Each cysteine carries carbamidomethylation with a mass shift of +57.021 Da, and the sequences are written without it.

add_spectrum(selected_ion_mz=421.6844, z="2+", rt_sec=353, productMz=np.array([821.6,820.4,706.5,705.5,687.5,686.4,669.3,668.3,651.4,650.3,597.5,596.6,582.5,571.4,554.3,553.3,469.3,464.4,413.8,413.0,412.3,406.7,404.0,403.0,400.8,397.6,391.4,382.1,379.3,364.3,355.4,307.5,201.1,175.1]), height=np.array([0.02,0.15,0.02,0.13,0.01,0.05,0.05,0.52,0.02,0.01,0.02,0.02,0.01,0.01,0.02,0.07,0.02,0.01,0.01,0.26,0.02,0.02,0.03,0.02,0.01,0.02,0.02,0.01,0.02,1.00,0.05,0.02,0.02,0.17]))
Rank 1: SSDGSYAR [probable]
Monoisotopic mass: 841.3566 Da | Error: -2.8 ppm | Cleavages seen: 2 of 7 | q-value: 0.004 | Neutral mass: 841.354 Da | Specificity: one end was not made by the enzyme
Fragment matches: b2 or y1 175.1; y5 553.3; y5 isotope 554.3; y6 668.3; y6 isotope 669.3

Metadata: The sample was taken from Homo sapiens. Recorded for this sample: strain: HEK293T; material: Flag-immunopurified G6PD from cells; genotype: G6PD site-specific acetyl-lysine K95; extract: in-gel trypsin digest of G6PD band. The proteins underwent trypsin digestion. The mass spectrometer used was LTQ Orbitrap, with CID as the fragmentation method. Expect fragment mass errors of up to 0.5 m/z.